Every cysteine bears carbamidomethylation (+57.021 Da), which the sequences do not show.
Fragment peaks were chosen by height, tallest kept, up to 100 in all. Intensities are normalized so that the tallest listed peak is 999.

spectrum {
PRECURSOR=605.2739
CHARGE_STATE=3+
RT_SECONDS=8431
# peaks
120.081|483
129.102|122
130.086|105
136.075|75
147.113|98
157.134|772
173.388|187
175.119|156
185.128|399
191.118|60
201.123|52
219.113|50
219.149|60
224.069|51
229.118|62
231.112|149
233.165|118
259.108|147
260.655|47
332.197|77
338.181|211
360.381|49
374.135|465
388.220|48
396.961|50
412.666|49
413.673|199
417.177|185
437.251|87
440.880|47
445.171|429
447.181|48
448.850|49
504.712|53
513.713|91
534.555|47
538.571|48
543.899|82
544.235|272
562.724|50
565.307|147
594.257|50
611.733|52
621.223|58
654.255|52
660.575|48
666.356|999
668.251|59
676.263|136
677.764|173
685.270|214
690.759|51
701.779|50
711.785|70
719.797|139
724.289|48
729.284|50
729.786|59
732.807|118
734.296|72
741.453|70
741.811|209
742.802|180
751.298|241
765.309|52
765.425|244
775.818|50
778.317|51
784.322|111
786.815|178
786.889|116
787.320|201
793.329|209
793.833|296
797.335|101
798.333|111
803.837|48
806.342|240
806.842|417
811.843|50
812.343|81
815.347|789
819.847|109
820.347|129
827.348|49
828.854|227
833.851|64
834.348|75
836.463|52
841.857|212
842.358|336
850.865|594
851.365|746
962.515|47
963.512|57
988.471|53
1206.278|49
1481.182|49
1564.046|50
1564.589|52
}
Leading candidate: LAFLNNDYSQFGTGTK and a calcium ion in place of two protons (+37.947 Da), position not fixed by the fragments (confidence 0.40)
Precursor neutral mass: 1812.800 Da
Assigned peaks: imm(F) = 120.08; y1-H2O = 129.10; y1-NH3 = 130.09; imm(Y) = 136.08; y1 = 147.11; a2 = 157.13; b2 = 185.13; b3 = 332.20; y4-H2O = 388.22; y14^3 = 543.90; y12-H2O^2 = 676.26; y12^2 = 685.27; y13-H2O^2 = 732.81; y13^2 = 741.81; y14-H2O^2 = 806.34; y14-H2O^2 M+1 = 806.84; y14^2 = 815.35; y15-H2O^2 = 841.86; y15-NH3^2 = 842.36; y15^2 = 850.87; y15^2 M+1 = 851.37; y9 = 988.47

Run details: Sample conditions: organism: human gut microbiota; material: fecal microbes (stool). The proteins were cleaved with trypsin. Acquisition details: instrument Orbitrap Fusion, fragmentation HCD.